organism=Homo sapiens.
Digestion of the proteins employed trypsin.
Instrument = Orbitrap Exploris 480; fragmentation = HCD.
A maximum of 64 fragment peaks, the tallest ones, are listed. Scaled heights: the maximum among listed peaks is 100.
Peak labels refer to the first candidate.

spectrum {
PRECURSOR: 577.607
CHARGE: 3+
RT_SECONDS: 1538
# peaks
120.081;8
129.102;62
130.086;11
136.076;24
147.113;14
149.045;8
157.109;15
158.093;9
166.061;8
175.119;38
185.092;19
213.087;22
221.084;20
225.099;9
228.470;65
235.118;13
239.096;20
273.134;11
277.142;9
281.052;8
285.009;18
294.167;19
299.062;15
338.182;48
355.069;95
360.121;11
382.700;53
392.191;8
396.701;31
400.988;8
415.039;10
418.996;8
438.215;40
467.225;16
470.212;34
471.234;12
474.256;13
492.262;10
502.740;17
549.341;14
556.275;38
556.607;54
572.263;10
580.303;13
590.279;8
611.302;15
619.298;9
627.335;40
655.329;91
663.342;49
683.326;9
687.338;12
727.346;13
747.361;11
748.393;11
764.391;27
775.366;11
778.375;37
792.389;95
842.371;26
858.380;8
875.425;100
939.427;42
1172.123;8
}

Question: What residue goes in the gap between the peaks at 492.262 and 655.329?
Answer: The difference is 163.067, which corresponds to tyrosine (Y), residue mass 163.063.

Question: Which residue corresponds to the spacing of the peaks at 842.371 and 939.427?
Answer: The step is 97.056; proline (P) has residue mass 97.053 and matches it.

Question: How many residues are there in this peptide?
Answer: 13 residues long.

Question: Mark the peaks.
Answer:
175.119: y1 +R
338.182: y2 +Y
467.225: y3 +E
580.303: y4 +I
727.346: y5 +M(+15.99)
842.371: y6 +D
939.427: y7 +P
470.212: y7++
294.167: b2 +RH
492.262: b4 +PT
655.329: b5 +Y
792.389: b6 +H
396.701: b6++
502.740: b8++ +PD
157.109: y1-H2O
158.093: y1-NH3
663.342: y5-CH4SO
778.375: y6-CH4SO
875.425: y7-CH4SO
438.215: y7-CH4SO++
277.142: b2-NH3
474.256: b4-H2O
775.366: b6-NH3
627.335: a5
764.391: a6
556.275: precursor-CH4SO+++
360.121: internal PDM(+15.99)
136.076: immonium Y
556.607: precursor-CH4SO+++ M+1

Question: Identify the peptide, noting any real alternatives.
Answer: RHPTYHPDM(+15.99)IEYR
Match confidence: 0.99

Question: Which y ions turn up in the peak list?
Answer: y1, y2, y3, y4, y5, y6 and y7.